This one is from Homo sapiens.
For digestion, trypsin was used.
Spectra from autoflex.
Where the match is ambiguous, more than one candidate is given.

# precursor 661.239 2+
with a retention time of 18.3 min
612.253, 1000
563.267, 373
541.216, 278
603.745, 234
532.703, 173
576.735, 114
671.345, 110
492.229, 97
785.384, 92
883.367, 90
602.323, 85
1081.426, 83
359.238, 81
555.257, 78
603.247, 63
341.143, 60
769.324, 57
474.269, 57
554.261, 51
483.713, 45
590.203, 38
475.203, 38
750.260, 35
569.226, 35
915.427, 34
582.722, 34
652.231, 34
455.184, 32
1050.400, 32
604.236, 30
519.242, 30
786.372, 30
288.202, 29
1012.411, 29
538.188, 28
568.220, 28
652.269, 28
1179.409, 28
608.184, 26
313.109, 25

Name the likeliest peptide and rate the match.
* AAS(+79.97)ENS(+79.97)QDALR [confident]

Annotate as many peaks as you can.
612.253  parent-H3PO4++
541.216  y9-H3PO4++
576.735  y10-H3PO4++
671.345  y6-H3PO4
785.384  y7-H3PO4
883.367  y7
602.323  y5
1081.426  y9-H3PO4
359.238  y3
341.143  b4-H3PO4
769.324  y6
474.269  y4
590.203  y9++
652.231  parent-H2O++
455.184  b5-H3PO4
288.202  y2
1012.411  y8
1179.409  y9

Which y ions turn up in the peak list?
y2, y3, y4, y5, y6, y7, y8 and y9.